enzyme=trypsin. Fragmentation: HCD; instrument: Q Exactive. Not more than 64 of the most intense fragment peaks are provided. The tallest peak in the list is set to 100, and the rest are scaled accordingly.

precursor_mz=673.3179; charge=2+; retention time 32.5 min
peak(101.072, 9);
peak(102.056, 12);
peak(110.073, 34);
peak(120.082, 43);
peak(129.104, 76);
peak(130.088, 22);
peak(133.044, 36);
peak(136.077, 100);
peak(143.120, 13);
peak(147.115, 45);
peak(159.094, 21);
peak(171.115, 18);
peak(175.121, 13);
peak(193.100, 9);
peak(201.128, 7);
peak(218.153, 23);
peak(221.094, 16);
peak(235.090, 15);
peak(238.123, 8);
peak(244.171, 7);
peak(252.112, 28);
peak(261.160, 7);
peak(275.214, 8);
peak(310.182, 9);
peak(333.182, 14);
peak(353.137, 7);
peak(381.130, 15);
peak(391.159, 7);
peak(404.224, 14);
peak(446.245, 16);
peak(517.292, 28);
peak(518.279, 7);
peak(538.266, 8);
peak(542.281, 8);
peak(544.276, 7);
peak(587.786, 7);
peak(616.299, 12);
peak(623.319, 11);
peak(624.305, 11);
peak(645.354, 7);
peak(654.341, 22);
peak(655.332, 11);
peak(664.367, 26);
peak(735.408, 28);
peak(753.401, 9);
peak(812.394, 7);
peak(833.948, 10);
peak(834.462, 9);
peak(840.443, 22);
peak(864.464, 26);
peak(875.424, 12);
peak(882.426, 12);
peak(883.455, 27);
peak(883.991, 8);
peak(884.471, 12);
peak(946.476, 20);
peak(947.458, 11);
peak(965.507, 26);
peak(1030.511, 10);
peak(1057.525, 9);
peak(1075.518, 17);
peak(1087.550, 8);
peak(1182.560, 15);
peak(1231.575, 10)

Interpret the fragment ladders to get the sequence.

In neutral form, the 2+ precursor at m/z 673.3179 has a mass of 1344.621 Da.

y series, reading in from the C-terminus, initial value water plus a proton (19.018):
y1 147.115: +128.097 = K
y2 218.153: +71.038 = A
y3 333.182: +115.029 = D
y4 404.224: +71.042 = A
y5 517.292: +113.068 = L/I
y6 664.367: +147.075 = F
y7 735.408: +71.041 = A
y8 864.464: +129.056 = E
y9 965.507: +101.043 = T
y11 1182.560: +217.053 = possibly C(+57.02) + G (order not shown)
From the end of the y ladder to the whole peptide (MH+): 163.07 = Y

For the b series, read from the N-terminus and start from a proton (1.007):
b2 221.094: +220.087 = possibly G + Y (order not shown)
b3 381.130: +160.036 = C(+57.02)

Joining the ladders at b 221.094 and y 1182.560: 57.02 = G

Matched peptide: YGC[+57.0215]TEAFLADAK. Calculated mass: 1344.602 Da. The mass differences alone cannot distinguish L from I.

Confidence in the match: 99%
Identified fragments: 102.056 [imm(E)]; 120.082 [imm(F)]; 129.104 [y1-H2O]; 130.088 [y1-NH3]; 133.044 [imm(C(cam))]; 136.077 [imm(Y)]; 147.115 [y1]; 193.100 [a2]; 201.128 [y2-NH3]; 218.153 [y2]; 221.094 [b2]; 333.182 [y3]; 353.137 [a3]; 381.130 [b3]; 404.224 [y4]; 517.292 [y5]; 664.367 [y6]; 735.408 [y7]; 864.464 [y8]; 965.507 [y9]; 1182.560 [y11]